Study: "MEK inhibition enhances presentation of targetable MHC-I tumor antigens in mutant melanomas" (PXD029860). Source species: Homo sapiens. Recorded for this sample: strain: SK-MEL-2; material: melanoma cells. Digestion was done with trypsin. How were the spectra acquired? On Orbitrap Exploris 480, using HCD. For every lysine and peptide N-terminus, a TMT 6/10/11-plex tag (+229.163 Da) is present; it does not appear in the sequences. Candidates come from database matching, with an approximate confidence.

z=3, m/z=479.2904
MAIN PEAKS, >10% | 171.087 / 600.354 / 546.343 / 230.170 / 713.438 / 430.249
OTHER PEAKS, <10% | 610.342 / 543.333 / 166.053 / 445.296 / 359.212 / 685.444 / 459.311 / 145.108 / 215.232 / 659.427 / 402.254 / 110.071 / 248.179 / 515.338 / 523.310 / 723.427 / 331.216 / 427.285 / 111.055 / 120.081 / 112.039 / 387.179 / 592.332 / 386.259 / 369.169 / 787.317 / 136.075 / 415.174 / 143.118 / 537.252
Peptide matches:
1. ALVAELSM[+15.9949]K (0.40)
Precursor neutral mass: 1434.849 Da
What each peak is:
- 523.310: y2
- 610.342: y3
- 723.427: y4
- 713.438: b5
- 459.311: y2-CH4SO
- 546.343: y3-CH4SO
- 592.332: y3-H2O
- 659.427: y4-CH4SO
- 685.444: a5
- 230.170: tag ion